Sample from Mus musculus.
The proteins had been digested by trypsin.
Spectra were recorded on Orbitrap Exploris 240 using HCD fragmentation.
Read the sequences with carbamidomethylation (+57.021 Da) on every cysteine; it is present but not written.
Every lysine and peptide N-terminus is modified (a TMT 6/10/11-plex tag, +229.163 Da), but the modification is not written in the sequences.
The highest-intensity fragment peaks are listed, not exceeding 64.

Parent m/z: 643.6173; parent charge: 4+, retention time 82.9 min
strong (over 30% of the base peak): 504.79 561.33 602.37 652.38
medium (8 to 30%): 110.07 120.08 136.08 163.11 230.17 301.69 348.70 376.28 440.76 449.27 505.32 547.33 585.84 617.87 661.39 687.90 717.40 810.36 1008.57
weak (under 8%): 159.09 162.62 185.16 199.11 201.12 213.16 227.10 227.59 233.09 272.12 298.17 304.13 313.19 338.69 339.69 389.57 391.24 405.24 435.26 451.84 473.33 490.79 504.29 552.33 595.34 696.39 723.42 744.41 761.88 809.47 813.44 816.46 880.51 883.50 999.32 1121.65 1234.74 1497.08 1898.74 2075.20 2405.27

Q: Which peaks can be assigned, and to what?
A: 376.28 y1 +K, 505.32 y2 +E, 602.37 y3 +P, 301.69 y3^2+, 717.40 y4 +D, 816.46 y5 +V, 595.34 b3 +DIH, 298.17 b3^2+, 696.39 b4 +T, 348.70 b4^2+, 809.47 b5 +L, 405.24 b5^2+, 880.51 b6 +A, 440.76 b6^2+, 1008.57 b7 +Q, 504.79 b7^2+, 1121.65 b8 +L, 561.33 b8^2+, 1234.74 b9 +I, 617.87 b9^2+, 661.39 b10^2+ +S, 339.69 b4-H2O^2+, 552.33 b8-H2O^2+, 652.38 b10-H2O^2+, 687.90 b11-H2O^2+, 813.44 b13-NH3^2+, 185.16 int. LV-CO, 199.11 int. PE-CO, 201.12 int. IS, 213.16 int. LV, 227.10 int. PE, 313.19 int. LAQ, 110.07 immonium H, 136.08 immonium Y, 230.17 cleaved tag

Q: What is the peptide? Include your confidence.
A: DIHTLAQLISAYSLVDPEK, very high, 99%

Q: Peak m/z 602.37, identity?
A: The peak at m/z 602.37 belongs to y3, i.e. the last 3 residues (PEK), charge 1+.

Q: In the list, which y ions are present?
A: y1, y2, y3, y4 and y5.

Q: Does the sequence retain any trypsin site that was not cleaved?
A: No, none.

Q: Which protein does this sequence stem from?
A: Signal recognition particle subunit SRP72 (Srp72, F8VQC1), residues 480 to 498.